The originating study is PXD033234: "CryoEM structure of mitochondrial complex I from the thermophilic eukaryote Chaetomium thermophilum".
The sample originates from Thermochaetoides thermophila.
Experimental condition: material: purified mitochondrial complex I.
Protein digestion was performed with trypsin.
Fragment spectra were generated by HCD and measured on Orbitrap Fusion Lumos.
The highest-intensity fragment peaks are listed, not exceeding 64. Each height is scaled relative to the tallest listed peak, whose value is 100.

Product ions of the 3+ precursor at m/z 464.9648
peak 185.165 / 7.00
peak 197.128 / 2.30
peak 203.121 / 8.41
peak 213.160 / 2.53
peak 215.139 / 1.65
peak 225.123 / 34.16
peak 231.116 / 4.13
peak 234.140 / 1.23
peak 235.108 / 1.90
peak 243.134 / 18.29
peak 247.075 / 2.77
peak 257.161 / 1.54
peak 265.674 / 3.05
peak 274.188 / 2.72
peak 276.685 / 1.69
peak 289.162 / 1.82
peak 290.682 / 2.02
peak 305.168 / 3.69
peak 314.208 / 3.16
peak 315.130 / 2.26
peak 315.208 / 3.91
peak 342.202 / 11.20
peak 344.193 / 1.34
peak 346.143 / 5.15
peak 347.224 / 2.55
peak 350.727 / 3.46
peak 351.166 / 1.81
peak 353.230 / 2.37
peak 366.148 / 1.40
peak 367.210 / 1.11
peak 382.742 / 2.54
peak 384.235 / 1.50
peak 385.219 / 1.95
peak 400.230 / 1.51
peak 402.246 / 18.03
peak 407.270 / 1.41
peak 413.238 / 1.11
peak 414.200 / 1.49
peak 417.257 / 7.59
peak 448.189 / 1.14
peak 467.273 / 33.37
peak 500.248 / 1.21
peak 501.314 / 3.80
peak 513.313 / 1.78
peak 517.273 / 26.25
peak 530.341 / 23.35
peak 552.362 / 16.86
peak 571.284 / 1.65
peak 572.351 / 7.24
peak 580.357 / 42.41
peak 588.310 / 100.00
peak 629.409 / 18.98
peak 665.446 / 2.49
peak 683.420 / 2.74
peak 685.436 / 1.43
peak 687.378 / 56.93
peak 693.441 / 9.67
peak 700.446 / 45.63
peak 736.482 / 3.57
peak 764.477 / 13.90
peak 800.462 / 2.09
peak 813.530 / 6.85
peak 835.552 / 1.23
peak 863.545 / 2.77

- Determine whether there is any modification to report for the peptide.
  The answer is no.

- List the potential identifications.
  RPVNILAVLNRK (confidence 99%)

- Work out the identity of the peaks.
  b4++: 234.140
y4-NH3++: 257.161
y4++: 265.674
b5++: 290.682
y5++: 315.208
b6++: 347.224
y6++: 350.727
b3: 353.230
b7++: 382.742
LNR internal: 384.235
y3-NH3: 400.230
y7++: 407.270
y3: 417.257
b4: 467.273
y4-NH3: 513.313
y4: 530.341
a5: 552.362
b5: 580.357
y5: 629.409
a6: 665.446
y6-NH3: 683.420
b6: 693.441
y6: 700.446
a7: 736.482
b7: 764.477
y7: 813.530
a8: 835.552
b8: 863.545